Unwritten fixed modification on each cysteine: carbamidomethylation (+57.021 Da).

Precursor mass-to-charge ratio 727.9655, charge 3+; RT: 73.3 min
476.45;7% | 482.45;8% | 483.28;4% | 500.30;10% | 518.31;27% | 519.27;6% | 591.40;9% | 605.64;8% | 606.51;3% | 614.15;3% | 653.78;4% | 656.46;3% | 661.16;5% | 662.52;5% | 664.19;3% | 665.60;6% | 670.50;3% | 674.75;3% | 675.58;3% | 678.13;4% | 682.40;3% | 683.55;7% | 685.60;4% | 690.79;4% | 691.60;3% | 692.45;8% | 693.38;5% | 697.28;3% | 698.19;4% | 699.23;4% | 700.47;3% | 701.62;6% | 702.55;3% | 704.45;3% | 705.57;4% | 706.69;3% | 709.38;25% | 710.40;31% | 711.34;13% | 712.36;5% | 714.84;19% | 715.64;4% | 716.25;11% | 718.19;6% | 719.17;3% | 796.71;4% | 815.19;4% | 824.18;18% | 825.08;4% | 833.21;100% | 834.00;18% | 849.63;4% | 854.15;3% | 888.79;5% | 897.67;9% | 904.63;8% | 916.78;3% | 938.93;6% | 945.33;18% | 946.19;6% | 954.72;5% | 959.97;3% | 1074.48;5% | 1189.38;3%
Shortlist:
- SSTLEPEDDDEDEEDTVTR (90%)
PTMs: none | Chemical formula: C85H132N22O45 | Theoretical neutral mass: 2180.8717 Da | From protein: Protein eva-1 homolog B (EVA1B, Q9NVM1) | Residues: 70-88 | Protein's organism: Homo sapiens
Explained peaks:
476.45: y4
591.40: y5
662.52: y11^2
833.21: y14^2
897.67: y15^2
518.31: b5
824.18: y14-H2O^2
500.30: b5-H2O
519.27: b5 13C

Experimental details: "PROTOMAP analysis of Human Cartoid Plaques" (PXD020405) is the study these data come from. The sample was sourced from Homo sapiens. 100 µg protein extract separated on 10% SDS-PAGE; each lane cut into 22 bands, in-gel trypsin digestion; label-free LC-MS/MS on LTQ or LTQ Orbitrap Velos. Experimental condition: material: carotid atherosclerotic plaque tissue; clinical group: carotid atherosclerosis; method: SDS-PAGE in-gel tryptic digest, label-free LC-MS/MS; fraction: gel band 19. Proteolytic enzyme: trypsin. Spectra were acquired by CID fragmentation. Fragment masses are of low resolution, good to about 0.5 m/z.